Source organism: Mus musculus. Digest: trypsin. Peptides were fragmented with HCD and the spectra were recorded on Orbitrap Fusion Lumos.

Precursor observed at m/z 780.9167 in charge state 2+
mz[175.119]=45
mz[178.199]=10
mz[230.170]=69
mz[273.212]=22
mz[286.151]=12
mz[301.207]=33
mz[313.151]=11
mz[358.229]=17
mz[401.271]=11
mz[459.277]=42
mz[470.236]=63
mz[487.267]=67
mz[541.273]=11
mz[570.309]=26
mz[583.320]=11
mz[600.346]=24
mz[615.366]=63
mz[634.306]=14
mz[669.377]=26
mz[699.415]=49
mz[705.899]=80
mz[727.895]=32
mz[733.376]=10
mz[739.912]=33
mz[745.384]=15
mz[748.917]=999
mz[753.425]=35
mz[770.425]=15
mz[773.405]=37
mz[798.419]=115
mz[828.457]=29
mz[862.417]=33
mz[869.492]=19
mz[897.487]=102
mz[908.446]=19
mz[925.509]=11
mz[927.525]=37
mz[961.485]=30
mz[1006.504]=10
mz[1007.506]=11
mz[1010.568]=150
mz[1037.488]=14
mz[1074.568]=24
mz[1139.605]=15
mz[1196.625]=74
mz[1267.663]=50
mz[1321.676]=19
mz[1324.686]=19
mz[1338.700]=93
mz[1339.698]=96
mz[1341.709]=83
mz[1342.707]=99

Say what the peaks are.
  175.119 y1 +R
  600.346 y5
  699.415 y6 +V
  828.457 y7 +E
  927.525 y8 +V
  301.207 b1 +[+229.1629]-A
  358.229 b2 +G
  487.267 b3 +E
  634.306 b4 +M[+15.9949]
  733.376 b5 +V
  862.417 b6 +E
  961.485 b7 +V
  1074.568 b8 +L
  286.151 y2-NH3
  470.236 y4-NH3
  583.320 y5-NH3
  1010.568 y9-CH4SO
  1139.605 y10-CH4SO
  1196.625 y11-CH4SO
  570.309 b4-CH4SO
  669.377 b5-CH4SO
  798.419 b6-CH4SO
  897.487 b7-CH4SO
  273.212 a1
  459.277 a3
  748.917 parent-CH4SO²⁺
  230.170 intact tag

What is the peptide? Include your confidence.
[+229.1629]-AGEM[+15.9949]VEVLPSQR (near certain)

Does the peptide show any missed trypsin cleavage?
There are none.